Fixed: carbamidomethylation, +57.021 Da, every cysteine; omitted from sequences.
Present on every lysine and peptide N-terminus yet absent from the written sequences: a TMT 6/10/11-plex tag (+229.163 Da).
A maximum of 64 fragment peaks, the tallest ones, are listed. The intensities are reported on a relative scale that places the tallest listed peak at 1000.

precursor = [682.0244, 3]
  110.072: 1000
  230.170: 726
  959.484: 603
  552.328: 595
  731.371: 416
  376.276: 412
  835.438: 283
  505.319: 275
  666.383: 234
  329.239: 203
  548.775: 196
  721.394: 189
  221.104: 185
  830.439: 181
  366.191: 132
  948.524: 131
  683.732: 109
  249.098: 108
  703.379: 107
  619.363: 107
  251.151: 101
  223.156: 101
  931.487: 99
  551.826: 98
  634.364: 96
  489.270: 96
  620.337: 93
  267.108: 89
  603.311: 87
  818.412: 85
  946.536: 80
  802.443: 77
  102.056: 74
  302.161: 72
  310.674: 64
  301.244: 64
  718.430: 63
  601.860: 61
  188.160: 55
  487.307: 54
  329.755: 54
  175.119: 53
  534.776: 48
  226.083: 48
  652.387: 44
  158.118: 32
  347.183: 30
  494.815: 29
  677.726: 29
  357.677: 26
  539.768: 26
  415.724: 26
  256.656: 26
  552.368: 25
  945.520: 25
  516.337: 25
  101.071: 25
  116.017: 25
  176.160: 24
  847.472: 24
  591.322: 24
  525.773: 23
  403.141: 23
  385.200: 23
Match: VCNQVEHLNSEEK, probability 0.99
Error: +2.6 ppm; Share of listed intensity explained: 70%; Backbone bonds with an ion: 12 of 12; Neutral mass: 2043.051 Da; Stretches of unproven order: none
Labelled peaks:
- y1, 376.276
- y2, 505.319
- y3, 634.364
- y4, 721.394
- y5, 835.438
- y6, 948.524
- b1, 329.239
- b2, 489.270
- b3, 603.311
- b4, 731.371
- b5, 830.439
- b6, 959.484
- b7²⁺, 548.775
- y2-H2O, 487.307
- y4-H2O, 703.379
- y5-NH3, 818.412
- y6-NH3, 931.487
- y7-NH3²⁺, 534.776
- b7-H2O²⁺, 539.768
- a1, 301.244
- a5, 802.443
- internal HL-CO, 223.156
- internal EH-H2O, 249.098
- internal HL, 251.151
- internal EH, 267.108
- internal CNQ, 403.141
- imm Q, 101.071
- imm E, 102.056
- imm H, 110.072
- cleaved tag, 230.170

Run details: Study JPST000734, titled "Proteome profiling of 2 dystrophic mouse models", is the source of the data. Origin (species): Mus musculus. Conditions of this sample: strain: C57BL/6 background; material: tibialis anterior muscle; health: mixed: healthy and Duchenne muscular dystrophy models; time: 80 weeks of age; multiplexed genotypes: wild type, mdx, mdx52 (3 mice each); fraction: IEF fraction 72. The proteins underwent trypsin digestion. Mass spectrometer Q Exactive, fragmentation HCD.